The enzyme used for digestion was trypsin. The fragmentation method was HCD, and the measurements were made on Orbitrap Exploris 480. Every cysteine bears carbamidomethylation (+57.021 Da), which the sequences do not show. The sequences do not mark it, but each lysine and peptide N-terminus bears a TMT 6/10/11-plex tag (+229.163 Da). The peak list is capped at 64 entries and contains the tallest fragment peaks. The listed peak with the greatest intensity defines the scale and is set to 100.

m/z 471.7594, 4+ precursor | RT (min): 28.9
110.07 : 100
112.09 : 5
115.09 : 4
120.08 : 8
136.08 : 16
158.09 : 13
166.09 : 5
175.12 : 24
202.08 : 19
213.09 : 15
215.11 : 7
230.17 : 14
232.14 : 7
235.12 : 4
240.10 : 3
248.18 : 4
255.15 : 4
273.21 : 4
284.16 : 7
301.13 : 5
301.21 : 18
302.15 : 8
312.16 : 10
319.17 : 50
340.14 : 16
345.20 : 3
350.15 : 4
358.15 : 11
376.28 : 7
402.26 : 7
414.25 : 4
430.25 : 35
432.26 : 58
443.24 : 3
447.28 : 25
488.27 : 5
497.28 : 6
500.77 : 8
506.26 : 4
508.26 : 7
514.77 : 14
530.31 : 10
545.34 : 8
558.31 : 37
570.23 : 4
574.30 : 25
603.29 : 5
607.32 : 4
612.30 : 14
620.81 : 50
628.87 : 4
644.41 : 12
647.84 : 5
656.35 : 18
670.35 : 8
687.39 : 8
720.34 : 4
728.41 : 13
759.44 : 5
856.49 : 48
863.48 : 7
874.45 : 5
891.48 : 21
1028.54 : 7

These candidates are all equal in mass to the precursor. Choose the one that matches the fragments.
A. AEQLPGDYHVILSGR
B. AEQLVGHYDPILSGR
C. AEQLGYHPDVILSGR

(C)

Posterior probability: 99%
Matched peaks:
mz,ion
110.07,imm H
112.09,imm R-NH3
136.08,imm Y
158.09,y1-NH3
175.12,y1
213.09,internal PD
215.11,y2-NH3
230.17,tag ion
232.14,y2
235.12,internal HP
273.21,a1
301.13,internal YH
301.21,b1
302.15,y3-NH3
312.16,internal PDV
319.17,y3
350.15,internal HPD
358.15,internal GYH
402.26,a2
414.25,y4-H2O
430.25,b2
432.26,y4
488.27,y9-H2O^2
497.28,y9^2
506.26,b7-NH3^2
514.77,b7^2
530.31,a3
545.34,y5
558.31,b3
607.32,y11^2
612.30,b9-NH3^2
620.81,b9^2
644.41,y6
670.35,b10^2
728.41,b5
759.44,y7
856.49,y8
863.48,a6
874.45,b6-NH3
891.48,b6
1028.54,b7